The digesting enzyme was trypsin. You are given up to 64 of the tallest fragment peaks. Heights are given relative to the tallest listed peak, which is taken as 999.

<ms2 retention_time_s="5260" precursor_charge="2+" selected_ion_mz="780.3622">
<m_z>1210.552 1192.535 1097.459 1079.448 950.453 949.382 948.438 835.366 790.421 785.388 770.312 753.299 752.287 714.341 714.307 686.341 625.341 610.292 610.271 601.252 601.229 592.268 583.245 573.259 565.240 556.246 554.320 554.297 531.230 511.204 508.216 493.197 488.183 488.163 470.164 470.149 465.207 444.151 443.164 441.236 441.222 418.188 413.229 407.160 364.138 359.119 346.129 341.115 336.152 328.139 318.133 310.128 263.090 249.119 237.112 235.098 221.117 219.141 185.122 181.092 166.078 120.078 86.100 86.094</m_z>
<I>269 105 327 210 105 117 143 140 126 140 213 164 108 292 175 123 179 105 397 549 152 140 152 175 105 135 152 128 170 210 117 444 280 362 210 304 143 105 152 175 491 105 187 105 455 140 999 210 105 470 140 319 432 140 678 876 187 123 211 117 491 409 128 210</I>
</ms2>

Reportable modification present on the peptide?
Yes. Mods: carbamidomethylation on C6.

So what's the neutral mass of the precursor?
1558.710 Da, which is the difference m/z − 1.00728 multiplied by 2.

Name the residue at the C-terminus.
Phenylalanine (F)

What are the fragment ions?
{"86.094": "imm(L/I)", "120.078": "imm(F)", "166.078": "y1", "235.098": "a2", "237.112": "y2", "263.090": "b2", "336.152": "a3", "346.129": "b3-18", "364.138": "b3", "441.236": "int PTEI", "488.183": "int C[+57.0215]PTE", "493.197": "b4-18", "508.216": "int TFVC[+57.0215]", "511.204": "b4", "554.320": "int PTEII", "592.268": "b5-18", "610.292": "b5", "625.341": "int PTEIIA", "752.287": "b6-18", "770.312": "b6", "790.421": "y7", "950.453": "y8", "1079.448": "b9-18", "1097.459": "b9", "1192.535": "b10-18", "1210.552": "b10"}

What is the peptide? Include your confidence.
#1 DFTFVC[+57.0215]PTEIIAF (prob. 99%)

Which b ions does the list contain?
b2, b3, b4, b5, b6, b9 and b10.